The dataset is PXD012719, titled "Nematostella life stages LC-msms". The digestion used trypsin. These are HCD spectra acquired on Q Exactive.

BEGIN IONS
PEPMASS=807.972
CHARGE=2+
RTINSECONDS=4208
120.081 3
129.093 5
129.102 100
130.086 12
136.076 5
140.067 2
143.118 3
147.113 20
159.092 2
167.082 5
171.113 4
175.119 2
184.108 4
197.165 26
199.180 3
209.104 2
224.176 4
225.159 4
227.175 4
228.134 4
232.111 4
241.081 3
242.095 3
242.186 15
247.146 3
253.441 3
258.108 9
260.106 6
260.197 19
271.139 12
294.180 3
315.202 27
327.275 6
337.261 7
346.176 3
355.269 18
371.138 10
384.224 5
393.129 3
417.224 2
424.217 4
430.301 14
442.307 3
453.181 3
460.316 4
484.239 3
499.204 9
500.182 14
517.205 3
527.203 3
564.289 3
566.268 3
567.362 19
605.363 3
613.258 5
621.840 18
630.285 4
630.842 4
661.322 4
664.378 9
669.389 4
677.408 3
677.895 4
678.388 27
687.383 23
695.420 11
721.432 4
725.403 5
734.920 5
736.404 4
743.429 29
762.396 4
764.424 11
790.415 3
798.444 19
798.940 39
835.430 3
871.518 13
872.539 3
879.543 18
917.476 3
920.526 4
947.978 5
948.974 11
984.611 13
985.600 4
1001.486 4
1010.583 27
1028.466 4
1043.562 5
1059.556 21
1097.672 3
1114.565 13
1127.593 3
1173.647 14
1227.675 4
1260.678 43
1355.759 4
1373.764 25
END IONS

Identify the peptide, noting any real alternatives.
KIISYMAIQHGLIK
Match confidence: 99%
Next best: none in contention

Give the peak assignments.
129.102 (y1-H2O) | 130.086 (y1-NH3) | 136.076 (Imm-Y) | 143.118 (GL-CO internal) | 147.113 (y1) | 171.113 (GL internal) | 199.180 (II-CO internal) | 224.176 (b2-H2O) | 225.159 (b2-NH3) | 227.175 (II internal) | 242.186 (b2) | 260.197 (y2) | 327.275 (a3) | 337.261 (b3-H2O) | 355.269 (b3) | 430.301 (y4) | 442.307 (b4) | 453.181 (SYMA internal) | 567.362 (y5) | 605.363 (b5) | 621.840 (b11^2+) | 630.842 (y11^2+) | 678.388 (b12^2+) | 687.383 (y12^2+) | 695.420 (y6) | 734.920 (b13^2+) | 736.404 (b6) | 790.415 (b7-NH3) | 879.543 (y8) | 920.526 (b8) | 1010.583 (y9) | 1173.647 (y10) | 1260.678 (y11) | 1355.759 (b12) | 1373.764 (y12)

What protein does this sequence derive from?
Uncharacterized protein (NEMVEDRAFT_v1g248130, A7SYQ0), residues 73 to 86.